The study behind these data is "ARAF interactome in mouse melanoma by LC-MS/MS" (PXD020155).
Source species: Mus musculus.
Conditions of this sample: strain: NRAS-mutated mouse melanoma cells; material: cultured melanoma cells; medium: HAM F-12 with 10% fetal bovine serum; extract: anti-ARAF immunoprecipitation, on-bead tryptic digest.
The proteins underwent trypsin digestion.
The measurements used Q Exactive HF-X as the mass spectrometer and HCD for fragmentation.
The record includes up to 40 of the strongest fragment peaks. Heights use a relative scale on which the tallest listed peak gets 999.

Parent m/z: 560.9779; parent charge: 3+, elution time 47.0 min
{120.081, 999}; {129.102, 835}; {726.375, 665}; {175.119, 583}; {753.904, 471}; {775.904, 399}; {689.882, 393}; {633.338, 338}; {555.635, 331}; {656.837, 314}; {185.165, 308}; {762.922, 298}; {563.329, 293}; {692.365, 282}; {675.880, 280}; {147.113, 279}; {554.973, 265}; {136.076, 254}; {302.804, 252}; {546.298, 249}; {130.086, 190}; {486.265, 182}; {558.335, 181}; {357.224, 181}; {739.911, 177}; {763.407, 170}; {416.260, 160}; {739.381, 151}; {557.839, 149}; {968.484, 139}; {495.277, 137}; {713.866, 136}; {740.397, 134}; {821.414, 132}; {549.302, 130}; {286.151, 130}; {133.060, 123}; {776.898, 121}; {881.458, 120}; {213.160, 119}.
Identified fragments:
175.119,y1 +R
416.260,y3 +LQ
563.329,y4 +F
692.365,y5 +E
821.414,y6 +E
968.484,y7 +F
656.837,y10(2+) +STR
213.160,b2 +LV
357.224,b6(2+)
495.277,b8(2+) +FE
633.338,b10(2+) +EF
689.882,b11(2+) +L
753.904,b12(2+) +Q
286.151,y2-NH3
546.298,y4-NH3
726.375,y11-NH3(2+)
775.904,y12-NH3(2+)
185.165,a2
554.973,p-H2O(3+)
120.081,imm F
Interpretation: LVRSTRFEEFLQR
Chance of being right: 99%
PTMs: none | Molecular formula: C75H121N23O21 | Precursor mass error: +0.7 ppm | Explained intensity: 59% | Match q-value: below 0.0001 | Organism: Mus musculus | Order taken from the database: L1-V2, S4-R6